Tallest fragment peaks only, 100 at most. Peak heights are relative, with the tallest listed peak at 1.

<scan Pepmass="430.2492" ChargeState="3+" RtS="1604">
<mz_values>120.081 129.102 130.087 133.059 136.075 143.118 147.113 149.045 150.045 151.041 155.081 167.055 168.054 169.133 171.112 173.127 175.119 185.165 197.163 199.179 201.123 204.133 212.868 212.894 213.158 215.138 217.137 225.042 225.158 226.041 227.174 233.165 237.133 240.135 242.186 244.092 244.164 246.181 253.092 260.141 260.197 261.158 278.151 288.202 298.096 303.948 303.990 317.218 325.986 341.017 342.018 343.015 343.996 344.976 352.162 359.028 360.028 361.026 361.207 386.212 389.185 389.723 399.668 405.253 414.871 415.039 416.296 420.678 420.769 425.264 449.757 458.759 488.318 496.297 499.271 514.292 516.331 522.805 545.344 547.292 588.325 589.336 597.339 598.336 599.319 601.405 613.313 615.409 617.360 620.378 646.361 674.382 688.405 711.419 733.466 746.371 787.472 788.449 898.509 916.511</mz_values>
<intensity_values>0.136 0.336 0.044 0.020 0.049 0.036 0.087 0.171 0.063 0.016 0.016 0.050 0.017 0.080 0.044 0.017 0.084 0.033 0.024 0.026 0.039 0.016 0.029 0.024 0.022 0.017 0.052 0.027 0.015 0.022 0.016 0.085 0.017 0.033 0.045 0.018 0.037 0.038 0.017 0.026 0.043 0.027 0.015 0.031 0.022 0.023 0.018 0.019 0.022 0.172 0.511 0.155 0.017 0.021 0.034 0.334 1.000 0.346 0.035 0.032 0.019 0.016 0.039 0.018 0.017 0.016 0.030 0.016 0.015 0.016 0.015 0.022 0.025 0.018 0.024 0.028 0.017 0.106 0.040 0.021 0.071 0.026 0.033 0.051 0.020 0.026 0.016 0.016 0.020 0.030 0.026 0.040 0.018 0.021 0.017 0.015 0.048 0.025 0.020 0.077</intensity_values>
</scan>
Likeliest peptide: LMKELEEIRK
Match probability: 85%
Competing matches: LMKELEERIK (prob. 5%)
These differ by one swap of neighbours.
Modifications: none
Formula: C56H101N15O17S
Theoretical neutral mass: 1287.7221 Da
Matched intensity: 18%
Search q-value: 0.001
Order not shown by the fragments: I8-R9
Interpreted peaks (top candidate):
| m/z | ion |
|---|---|
| 129.10 | y1-H2O+ |
| 130.09 | y1-NH3+ |
| 147.11 | y1+ |
| 217.14 | a2+ |
| 416.30 | y3+ |
| 449.76 | y7-H2O++ |
| 458.76 | y7++ |
| 514.29 | y8-NH3++ |
| 522.81 | y8++ |
| 545.34 | y4+ |
| 588.33 | y9++ |
| 597.34 | b5-H2O+ |
| 674.38 | y5+ |
| 787.47 | y6+ |
| 898.51 | y7-H2O+ |
| 916.51 | y7+ |

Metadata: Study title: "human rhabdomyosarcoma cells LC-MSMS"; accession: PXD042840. The specimen is from Homo sapiens. Recorded for this sample: run type: blank. The proteins underwent trypsin digestion. Which instrument and fragmentation? Q Exactive HF and HCD.